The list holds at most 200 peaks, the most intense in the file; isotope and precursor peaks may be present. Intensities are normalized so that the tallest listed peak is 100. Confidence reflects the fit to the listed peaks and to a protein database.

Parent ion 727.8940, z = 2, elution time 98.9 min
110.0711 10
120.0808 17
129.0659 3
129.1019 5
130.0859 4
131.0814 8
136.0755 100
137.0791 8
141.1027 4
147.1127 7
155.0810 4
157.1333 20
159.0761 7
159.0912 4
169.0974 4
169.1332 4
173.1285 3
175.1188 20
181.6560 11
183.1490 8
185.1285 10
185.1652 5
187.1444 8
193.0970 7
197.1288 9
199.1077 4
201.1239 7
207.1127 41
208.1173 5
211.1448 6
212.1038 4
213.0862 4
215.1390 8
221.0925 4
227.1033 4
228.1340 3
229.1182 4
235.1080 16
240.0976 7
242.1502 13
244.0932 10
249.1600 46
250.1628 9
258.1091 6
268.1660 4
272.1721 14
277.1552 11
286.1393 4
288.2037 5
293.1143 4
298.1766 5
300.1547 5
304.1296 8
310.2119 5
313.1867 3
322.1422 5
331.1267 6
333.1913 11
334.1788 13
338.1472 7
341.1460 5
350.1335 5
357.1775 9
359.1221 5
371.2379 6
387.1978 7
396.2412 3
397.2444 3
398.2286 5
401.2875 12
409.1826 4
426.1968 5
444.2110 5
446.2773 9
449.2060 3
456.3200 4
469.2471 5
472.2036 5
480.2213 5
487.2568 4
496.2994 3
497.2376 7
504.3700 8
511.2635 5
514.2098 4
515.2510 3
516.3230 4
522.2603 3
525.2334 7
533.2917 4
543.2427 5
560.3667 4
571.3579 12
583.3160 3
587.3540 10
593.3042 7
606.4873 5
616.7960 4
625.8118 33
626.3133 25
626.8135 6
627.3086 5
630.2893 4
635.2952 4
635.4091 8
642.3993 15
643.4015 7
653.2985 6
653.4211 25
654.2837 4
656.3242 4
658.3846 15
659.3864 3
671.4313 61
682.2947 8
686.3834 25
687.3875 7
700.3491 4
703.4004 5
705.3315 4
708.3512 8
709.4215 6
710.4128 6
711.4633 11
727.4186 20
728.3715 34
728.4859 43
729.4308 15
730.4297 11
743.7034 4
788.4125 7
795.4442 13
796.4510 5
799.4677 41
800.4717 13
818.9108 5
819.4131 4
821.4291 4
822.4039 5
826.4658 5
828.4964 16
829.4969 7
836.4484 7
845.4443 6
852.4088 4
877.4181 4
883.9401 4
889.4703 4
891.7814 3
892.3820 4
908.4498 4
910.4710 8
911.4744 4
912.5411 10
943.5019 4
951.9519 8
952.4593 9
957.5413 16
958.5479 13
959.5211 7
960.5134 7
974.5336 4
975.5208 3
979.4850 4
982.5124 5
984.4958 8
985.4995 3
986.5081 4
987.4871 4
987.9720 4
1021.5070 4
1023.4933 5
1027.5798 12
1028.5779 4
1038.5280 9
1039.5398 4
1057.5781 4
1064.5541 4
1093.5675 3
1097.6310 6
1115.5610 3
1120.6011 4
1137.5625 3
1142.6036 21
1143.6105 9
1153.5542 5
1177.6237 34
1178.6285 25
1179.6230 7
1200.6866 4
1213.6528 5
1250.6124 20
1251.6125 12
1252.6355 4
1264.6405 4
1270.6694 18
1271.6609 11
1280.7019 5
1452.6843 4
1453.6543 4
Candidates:
* ALGADDIIDTVVPR: confident
Modifications: none | Elemental formula: C63H107N17O22 | Mass error: -2.9 ppm | Intensity explained: 17% | Protein match: Uncharacterized FAD-linked oxidoreductase Rv2280 (Rv2280, P9WIT1) | Residues: 336-349 | Taxon: Mycobacterium tuberculosis | Residues whose order the peaks leave open: A1-L2, T10-V11
Fragment ions:
175.12	y1
272.17	y2
371.24	y3
571.36	y5
686.38	y6
799.47	y7
912.54	y8
1027.58	y9
1142.60	y10
1213.65	y11
1270.67	y12
185.13	b2
242.15	b3
313.19	b4
543.24	b6
656.32	b7
525.23	b6-H2O
157.13	a2
244.09	internal GAD
357.18	internal LGAD
359.12	internal GADD
397.24	internal TVVP
687.39	y6 13C
800.47	y7 13C
1028.58	y9 13C
1143.61	y10 13C
Looks chimeric with: LYGYEVSPVLWK (2+, m/z 727.39): y1 147.11, b2 277.16, y2 333.19, b3 334.18, y3 446.28, b4 497.24, y5 642.40, y6 729.43, y7 828.50, y8 957.54, y9 1120.60, y10 1177.62

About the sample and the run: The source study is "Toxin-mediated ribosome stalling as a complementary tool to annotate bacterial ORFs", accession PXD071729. The sample is from Mycobacterium tuberculosis H37Rv. Protein cleavage by trypsin. Instrument | Orbitrap Eclipse.